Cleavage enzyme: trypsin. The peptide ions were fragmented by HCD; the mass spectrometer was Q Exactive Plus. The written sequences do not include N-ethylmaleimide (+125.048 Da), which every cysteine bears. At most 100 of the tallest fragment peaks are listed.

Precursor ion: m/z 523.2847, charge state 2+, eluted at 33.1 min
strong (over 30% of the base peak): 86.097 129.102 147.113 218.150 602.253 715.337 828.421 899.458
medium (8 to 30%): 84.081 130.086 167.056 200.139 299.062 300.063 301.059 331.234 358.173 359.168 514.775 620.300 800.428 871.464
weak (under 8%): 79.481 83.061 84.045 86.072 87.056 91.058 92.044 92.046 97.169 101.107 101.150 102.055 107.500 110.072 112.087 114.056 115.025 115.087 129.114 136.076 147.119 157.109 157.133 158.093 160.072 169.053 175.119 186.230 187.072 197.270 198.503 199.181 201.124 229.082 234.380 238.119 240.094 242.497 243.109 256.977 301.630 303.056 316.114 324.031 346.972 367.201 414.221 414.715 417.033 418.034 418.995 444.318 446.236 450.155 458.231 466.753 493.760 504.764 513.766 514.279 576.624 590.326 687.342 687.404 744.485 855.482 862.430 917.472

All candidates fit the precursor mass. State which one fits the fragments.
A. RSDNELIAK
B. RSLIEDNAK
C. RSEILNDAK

The answer is A.

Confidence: firm
Assignments:
86.097: L/I immonium
218.150: y2
715.337: b6
129.102: y1-H2O
147.113: y1
828.421: b7
602.253: b5
899.458: b8
130.086: y1-NH3
84.081: K-NH3 immonium
200.139: y2-H2O
800.428: a7
331.234: y3
358.173: b6²⁺
359.168: b3
514.775: prec-NH3²⁺
871.464: a8
301.630: b5²⁺
444.318: y4
102.055: E immonium
414.715: b7²⁺
101.107: K immonium
201.124: y2-NH3
87.056: N immonium
514.279: prec-H2O²⁺
687.342: a6
687.404: y6
84.045: E-H2O immonium
112.087: R-NH3 immonium
129.114: a1